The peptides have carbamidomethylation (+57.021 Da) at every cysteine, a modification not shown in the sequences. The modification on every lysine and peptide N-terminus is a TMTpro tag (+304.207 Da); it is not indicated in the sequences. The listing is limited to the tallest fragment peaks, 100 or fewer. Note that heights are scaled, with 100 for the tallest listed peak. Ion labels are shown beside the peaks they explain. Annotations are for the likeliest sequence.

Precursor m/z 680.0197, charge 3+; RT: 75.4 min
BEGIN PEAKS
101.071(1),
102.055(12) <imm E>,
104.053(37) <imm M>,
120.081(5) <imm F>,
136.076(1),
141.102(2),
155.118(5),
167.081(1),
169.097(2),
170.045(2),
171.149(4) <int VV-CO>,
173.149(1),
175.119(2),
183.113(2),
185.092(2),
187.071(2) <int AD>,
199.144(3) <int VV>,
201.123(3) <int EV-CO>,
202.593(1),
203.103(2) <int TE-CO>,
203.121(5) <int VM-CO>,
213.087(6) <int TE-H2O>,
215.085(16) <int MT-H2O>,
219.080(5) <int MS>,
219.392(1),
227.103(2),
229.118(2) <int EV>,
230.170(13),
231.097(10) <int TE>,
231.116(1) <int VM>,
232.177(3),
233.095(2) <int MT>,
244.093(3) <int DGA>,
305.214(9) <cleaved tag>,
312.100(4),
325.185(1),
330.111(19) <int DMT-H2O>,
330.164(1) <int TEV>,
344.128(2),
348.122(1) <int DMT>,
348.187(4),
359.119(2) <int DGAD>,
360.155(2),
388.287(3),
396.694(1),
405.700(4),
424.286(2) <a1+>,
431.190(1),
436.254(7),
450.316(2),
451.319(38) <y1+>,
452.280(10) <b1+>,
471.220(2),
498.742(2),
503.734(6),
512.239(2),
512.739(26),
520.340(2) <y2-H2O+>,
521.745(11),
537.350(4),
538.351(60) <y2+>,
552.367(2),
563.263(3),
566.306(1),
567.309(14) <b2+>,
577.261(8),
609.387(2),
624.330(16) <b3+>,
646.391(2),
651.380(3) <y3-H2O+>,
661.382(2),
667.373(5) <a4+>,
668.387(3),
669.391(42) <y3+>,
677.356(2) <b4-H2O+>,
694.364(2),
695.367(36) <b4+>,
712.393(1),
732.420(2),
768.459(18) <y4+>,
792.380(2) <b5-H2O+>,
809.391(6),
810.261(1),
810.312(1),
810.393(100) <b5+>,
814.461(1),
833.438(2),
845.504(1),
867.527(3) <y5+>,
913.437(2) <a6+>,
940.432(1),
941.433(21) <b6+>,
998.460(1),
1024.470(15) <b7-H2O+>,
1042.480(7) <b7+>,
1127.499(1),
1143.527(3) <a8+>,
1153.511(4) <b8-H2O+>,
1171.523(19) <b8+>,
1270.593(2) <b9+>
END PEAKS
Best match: FDGADMTEVVMSK 0.99
Theoretical neutral mass: 2037.0408 Da | Mass error: -1.7 ppm | Intensity explained: 77% | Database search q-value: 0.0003 | Order not fixed by the main ion series: none

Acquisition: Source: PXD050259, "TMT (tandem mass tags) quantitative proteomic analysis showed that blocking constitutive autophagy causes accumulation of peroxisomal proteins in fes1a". Species of origin: Arabidopsis thaliana. Conditions of this sample: material: seedlings; medium: MS solid medium. Protein cleavage by trypsin. Precursors were fragmented using HCD; instrument: Q Exactive HF.